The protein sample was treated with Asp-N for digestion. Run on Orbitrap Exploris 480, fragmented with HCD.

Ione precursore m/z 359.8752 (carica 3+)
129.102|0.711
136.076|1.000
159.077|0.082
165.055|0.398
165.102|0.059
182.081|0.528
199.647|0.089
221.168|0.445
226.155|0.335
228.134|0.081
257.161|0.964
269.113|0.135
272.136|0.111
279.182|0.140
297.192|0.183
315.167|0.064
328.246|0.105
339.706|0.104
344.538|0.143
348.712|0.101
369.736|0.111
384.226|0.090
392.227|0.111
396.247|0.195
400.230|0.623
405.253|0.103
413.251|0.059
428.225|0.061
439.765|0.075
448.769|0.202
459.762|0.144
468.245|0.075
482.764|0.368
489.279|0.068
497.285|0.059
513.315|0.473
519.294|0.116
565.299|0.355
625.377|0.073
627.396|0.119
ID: LKRDPKASY
Est. probability: 0.99
Modified residues: none
Elemental formula: C48H80N14O14
Calculated mass: 1076.5978 Da
Mass error: +5.5 ppm
Backbone bonds with an ion: 7 of 8
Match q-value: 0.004
Neutral mass: 1076.604 Da
Stretches of unproven order: K2-R3
Fragment matches: 136.076 imm. Y, 159.077 internal AS, 182.081 y(1), 199.647 b(3)^2, 226.155 internal PK, 257.161 b(4)^2, 269.113 y(2), 272.136 internal RD, 297.192 internal PKA, 369.736 b(6)^2, 384.226 internal PKAS, 396.247 b(7)-H2O^2, 400.230 internal KRD, 405.253 b(7)^2, 439.765 b(8)-H2O^2, 448.769 b(8)^2, 468.245 y(4), 482.764 y(8)^2, 497.285 internal KRDP, 513.315 b(4), 565.299 y(5)